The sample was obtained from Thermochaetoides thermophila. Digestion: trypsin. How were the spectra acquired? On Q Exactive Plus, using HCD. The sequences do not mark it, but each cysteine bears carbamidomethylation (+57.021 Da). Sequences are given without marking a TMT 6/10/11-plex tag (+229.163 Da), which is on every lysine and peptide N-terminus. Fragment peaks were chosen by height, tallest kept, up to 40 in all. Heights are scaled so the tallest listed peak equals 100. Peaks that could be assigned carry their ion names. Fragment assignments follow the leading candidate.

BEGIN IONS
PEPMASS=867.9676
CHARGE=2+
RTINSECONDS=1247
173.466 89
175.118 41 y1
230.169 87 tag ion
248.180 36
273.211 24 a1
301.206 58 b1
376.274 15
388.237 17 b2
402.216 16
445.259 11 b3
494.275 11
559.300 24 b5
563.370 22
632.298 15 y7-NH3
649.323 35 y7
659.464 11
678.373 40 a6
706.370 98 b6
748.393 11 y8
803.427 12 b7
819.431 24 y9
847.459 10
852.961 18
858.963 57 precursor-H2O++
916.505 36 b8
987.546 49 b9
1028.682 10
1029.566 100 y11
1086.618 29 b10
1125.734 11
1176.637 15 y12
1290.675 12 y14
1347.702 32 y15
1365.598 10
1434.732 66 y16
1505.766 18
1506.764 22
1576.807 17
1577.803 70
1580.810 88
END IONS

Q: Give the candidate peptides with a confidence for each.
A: ASGGGFPIAVGGSSSVR 0.99